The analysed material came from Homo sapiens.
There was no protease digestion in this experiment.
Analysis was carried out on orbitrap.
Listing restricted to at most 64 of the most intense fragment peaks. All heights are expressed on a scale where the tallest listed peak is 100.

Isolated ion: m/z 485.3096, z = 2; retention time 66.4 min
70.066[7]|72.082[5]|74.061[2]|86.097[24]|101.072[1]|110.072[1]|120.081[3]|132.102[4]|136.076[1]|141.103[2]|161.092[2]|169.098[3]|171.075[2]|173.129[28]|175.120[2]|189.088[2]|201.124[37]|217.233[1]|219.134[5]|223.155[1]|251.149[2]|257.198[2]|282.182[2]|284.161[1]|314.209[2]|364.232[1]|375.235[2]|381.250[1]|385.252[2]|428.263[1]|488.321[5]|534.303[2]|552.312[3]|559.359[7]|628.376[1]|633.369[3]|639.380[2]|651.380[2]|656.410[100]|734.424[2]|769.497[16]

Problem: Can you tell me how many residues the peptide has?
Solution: The peptide has 9 residues.

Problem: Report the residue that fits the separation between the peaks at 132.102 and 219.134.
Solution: The spacing comes out at 87.032. That corresponds to serine (S), residue mass 87.032.

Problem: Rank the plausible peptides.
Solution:
1) ISLPALRSI (99%)

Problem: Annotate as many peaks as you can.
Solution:
70.07  immonium P
86.10  immonium L/I
132.10  y1
141.10  int(PA-CO)
169.10  int(PA)
173.13  a2
201.12  b2
219.13  y2
282.18  int(LPA)
314.21  b3
375.24  y3
385.25  y7²⁺
428.26  int(ALRS)
488.32  y4
559.36  y5
639.38  y6-NH3
656.41  y6
769.50  y7

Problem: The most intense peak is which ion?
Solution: The signal at m/z 656.410 is annotated y6: the last 6 residues (PALRSI), charge 1+.

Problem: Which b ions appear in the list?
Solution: b2 and b3.